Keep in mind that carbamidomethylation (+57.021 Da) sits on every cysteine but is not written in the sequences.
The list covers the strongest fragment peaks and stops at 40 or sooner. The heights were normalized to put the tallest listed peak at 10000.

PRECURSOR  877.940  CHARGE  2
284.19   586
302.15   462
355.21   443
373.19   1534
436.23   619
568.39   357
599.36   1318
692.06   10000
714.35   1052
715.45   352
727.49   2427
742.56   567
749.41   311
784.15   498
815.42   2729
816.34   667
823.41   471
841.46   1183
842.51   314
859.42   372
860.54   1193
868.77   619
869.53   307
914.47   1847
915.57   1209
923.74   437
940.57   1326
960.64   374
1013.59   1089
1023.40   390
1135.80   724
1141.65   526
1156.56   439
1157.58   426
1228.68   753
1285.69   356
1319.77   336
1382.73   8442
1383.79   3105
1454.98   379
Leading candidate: TSLAPGSQVVTDYFNR
Probability: 99%
Mods: none
Residues the ladder does not order: T1-S2, F14-R16
Peak assignments: 284.19 -> b3-H2O | 302.15 -> b3 | 355.21 -> b4-H2O | 373.19 -> b4 | 436.23 -> y3 | 599.36 -> y4 | 692.06 -> y12 2+ | 714.35 -> y5 | 715.45 -> y5 M+1 | 727.49 -> y13 2+ | 742.56 -> b8 | 784.15 -> y14 2+ | 815.42 -> y6 | 816.34 -> y6 M+1 | 823.41 -> b9-H2O | 841.46 -> b9 | 842.51 -> b9 M+1 | 914.47 -> y7 | 915.57 -> y7 M+1 | 940.57 -> b10 | 1013.59 -> y8 | 1141.65 -> y9 | 1156.56 -> b12 | 1228.68 -> y10 | 1285.69 -> y11 | 1319.77 -> b13 | 1382.73 -> y12 | 1383.79 -> y12 M+1

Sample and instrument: The sample under study is from Cutibacterium granulosum DSM 20700. Proteolytic enzyme: trypsin. Spectra were recorded on Orbitrap Fusion Lumos using CID fragmentation. Fragment masses are of low resolution, good to about 0.5 m/z.